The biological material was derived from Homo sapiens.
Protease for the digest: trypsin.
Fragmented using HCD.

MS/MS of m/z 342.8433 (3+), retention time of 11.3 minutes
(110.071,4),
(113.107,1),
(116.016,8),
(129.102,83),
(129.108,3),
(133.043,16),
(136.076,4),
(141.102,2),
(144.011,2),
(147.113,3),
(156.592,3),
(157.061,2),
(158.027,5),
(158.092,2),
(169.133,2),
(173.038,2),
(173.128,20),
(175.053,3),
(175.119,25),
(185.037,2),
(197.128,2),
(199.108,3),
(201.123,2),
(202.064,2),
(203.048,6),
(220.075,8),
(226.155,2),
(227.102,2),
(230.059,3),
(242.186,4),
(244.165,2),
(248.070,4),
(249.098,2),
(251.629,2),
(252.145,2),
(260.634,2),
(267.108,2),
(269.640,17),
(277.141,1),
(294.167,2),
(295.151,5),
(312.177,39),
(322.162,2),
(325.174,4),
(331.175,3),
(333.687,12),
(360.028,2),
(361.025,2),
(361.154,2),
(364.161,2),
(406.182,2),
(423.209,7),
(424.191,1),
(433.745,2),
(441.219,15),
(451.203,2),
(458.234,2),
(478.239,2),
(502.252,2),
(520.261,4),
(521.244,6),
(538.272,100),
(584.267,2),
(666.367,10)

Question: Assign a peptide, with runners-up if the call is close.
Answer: C[Carbamidomethyl]SLKPEHR
Probability: 0.99

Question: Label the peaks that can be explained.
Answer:
- 538.272: y4
- 312.177: y2
- 175.119: y1
- 173.128: internal SL-CO
- 269.640: y4++
- 133.043: a1
- 441.219: y3
- 333.687: y5++
- 666.367: y5
- 220.075: a2
- 423.209: y3-H2O
- 521.244: y4-NH3
- 295.151: y2-NH3
- 520.261: y4-H2O
- 248.070: b2
- 110.071: immonium H
- 242.186: internal LK
- 325.174: y5-NH3++
- 230.059: b2-H2O
- 156.592: y2++
- 199.108: internal PE-CO
- 364.161: internal PEH
- 433.745: y7++
- 158.092: y1-NH3
- 227.102: internal PE
- 294.167: y2-H2O
- 226.155: internal KP
- 201.123: internal SL
- 249.098: internal EH-H2O
- 267.108: internal EH
- 260.634: y4-H2O++
- 361.154: b3
- 424.191: y3-NH3

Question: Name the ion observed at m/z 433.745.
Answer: The peak at m/z 433.745 belongs to y7++, i.e. the last 7 residues (SLKPEHR), charge 2+.

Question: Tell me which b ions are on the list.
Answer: b2 and b3.

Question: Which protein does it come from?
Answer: SURP and G-patch domain-containing protein 2 (SUGP2, Q8IX01), residues 371 to 378.